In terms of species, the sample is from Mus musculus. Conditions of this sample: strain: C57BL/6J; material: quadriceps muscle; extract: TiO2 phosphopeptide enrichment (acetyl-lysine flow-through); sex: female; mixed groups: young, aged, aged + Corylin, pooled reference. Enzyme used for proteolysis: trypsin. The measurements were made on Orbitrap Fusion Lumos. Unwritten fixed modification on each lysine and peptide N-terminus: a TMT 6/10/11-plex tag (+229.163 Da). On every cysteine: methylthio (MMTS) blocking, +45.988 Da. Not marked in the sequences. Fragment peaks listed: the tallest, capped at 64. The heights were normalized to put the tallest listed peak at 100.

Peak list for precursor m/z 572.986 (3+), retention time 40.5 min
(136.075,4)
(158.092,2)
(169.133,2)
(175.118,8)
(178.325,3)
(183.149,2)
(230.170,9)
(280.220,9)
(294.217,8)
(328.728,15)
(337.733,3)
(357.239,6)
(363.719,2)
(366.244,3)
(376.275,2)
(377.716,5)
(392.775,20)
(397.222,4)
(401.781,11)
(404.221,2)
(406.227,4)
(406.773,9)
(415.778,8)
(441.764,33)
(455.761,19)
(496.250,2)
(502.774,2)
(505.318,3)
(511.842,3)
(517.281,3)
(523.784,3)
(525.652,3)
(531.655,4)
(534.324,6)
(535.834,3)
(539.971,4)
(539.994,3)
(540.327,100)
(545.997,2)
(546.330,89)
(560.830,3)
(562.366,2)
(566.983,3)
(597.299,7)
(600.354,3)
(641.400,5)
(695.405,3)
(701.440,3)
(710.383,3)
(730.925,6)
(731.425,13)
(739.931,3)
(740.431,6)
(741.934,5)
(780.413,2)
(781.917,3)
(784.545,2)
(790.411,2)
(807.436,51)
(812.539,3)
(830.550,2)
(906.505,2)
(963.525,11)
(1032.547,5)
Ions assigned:
175.118	y1
496.250	y4
597.299	y5
710.383	y6
807.436	y7
404.221	y7++
906.505	y8
963.525	y9
294.217	b1++
377.716	b2++
406.227	b3++
455.761	b4++
560.830	b6++
158.092	y1-NH3
790.411	y7-NH3
1032.547	y10-H3PO4
328.728	b2-H3PO4++
357.239	b3-H3PO4++
397.222	b3-H2O++
812.539	b4-H3PO4
406.773	b4-H3PO4++
511.842	b6-H3PO4++
562.366	b7-H3PO4++
641.400	b9-H3PO4++
540.327	precursor-H3PO4+++
566.983	precursor-H2O+++
136.075	Y immonium
230.170	intact tag
Candidate peptides:
  KS[Phospho]GVPLTTGYR	99%
Calculated monoisotopic mass: 1715.9377 Da | Intensity explained: 52% | Bond coverage: 8 of 10 | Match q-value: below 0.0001 | Protein match: Titin (Ttn, A2ASS6) | Organism: Mus musculus | Observed mass: 1715.936 Da